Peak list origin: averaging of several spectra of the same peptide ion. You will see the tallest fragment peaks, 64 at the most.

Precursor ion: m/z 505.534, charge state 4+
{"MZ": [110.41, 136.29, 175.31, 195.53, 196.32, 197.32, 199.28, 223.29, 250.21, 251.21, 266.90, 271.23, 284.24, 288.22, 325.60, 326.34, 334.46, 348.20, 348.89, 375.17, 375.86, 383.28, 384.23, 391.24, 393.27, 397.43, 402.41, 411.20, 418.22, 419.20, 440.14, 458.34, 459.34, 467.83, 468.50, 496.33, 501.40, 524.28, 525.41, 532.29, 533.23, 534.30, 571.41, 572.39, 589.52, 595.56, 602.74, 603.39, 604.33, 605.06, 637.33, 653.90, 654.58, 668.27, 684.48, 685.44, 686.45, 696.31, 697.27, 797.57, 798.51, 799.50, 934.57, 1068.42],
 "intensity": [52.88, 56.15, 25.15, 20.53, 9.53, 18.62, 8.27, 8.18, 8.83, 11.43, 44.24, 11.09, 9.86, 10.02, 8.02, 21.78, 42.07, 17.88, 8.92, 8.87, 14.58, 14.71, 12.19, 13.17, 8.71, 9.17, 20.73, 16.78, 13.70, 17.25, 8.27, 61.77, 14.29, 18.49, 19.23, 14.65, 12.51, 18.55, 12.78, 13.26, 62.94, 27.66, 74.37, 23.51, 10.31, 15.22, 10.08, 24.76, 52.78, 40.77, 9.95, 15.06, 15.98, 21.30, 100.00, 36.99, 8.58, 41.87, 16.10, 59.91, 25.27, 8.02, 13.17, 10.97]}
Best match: QLGHNYVGSEHLLLGLLR - almost certain, 99%
Molecular formula: C91H147N27O25
Calculated mass: 2018.1061 Da
Share of listed intensity explained: 57%
Marked peaks:
ion	m/z
y2 +LR	288.22
y4 +GL	458.34
y5 +L	571.41
y6 +L	684.48
y7 +L	797.57
y8 +H	934.57
y8 2+	467.83
y11 2+ +GSE	604.33
y12 2+ +V	653.90
b12 2+	668.27
y3-H2O	383.28
y11-H2O 2+	595.56
b4-H2O	418.22
b4-NH3	419.20
b5-NH3	533.23
b6-NH3	696.31
b11-H2O 2+	602.74
a3 or y2-NH3	271.23
b5-H2O or y9 2+	532.29
imm. Y	136.29
y4 M+1	459.34
b5-NH3 M+1	534.30
y5 M+1	572.39
y6 M+1	685.44
b6-NH3 M+1	697.27
y7 M+1	798.51

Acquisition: The biological material was derived from Zea mays. How were the ions fragmented? By HCD. The fragment scans are low resolution (about ±0.5 m/z).